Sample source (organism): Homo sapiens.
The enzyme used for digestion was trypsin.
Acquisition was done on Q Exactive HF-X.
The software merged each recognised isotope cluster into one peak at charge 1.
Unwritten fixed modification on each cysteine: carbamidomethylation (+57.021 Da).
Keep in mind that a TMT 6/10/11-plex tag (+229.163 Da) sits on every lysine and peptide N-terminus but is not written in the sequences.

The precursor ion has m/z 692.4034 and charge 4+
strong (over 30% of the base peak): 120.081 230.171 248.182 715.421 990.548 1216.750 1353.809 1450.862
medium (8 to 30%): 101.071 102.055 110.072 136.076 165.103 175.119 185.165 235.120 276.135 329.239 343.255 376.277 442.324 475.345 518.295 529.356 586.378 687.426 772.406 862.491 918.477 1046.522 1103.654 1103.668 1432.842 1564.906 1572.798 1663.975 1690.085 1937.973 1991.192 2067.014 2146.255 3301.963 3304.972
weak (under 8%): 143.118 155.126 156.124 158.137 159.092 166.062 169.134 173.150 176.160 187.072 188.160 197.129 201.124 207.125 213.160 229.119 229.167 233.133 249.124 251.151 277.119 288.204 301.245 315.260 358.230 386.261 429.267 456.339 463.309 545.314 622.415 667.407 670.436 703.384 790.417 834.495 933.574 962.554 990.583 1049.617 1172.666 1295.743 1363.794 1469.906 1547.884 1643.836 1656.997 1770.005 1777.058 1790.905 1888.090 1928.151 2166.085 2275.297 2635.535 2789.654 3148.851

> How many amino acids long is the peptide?
Peptide length = 20 residues.

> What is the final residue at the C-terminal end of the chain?
R = arginine.

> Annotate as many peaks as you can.
y(1)+ +R 175.119
y(4)+ +LTE 518.295
y(6)+ +KD 990.583
y(7)+ +L 1103.668
y(8)+ +L 1216.750
y(9)+ +H 1353.809
y(10)+ +P 1450.862
y(11)+ +N 1564.906
y(12)+ +V 1663.975
y(13)+ +I 1777.058
b(1)+ +V 329.239
b(2)+ +L 442.324
b(3)+ +S 529.356
b(4)+ +G 586.378
b(5)+ +E 715.421
b(6)+ +F 862.491
b(7)+ +Q 990.548
y(10)-H2O+ 1432.842
y(11)-NH3+ 1547.884
y(14)-NH3+ 1888.090
a(1)+ 301.245
a(5)+ 687.426
a(6)+ 834.495
a(7)+ 962.554
IV-CO internal 185.165
GE internal 187.072
LS internal 201.124
PH-CO internal 207.125
IV internal 213.160
DL internal 229.119
PH internal 235.120
EF-CO internal 249.124
HL internal 251.151
FQ internal 276.135
EF internal 277.119
PHLLKD internal 933.574
Q immonium 101.071
E immonium 102.055
H immonium 110.072
F immonium 120.081
tag ion 230.171

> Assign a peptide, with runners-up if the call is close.
- VLSGEFQIVNPHLLKDLTER, probability 99%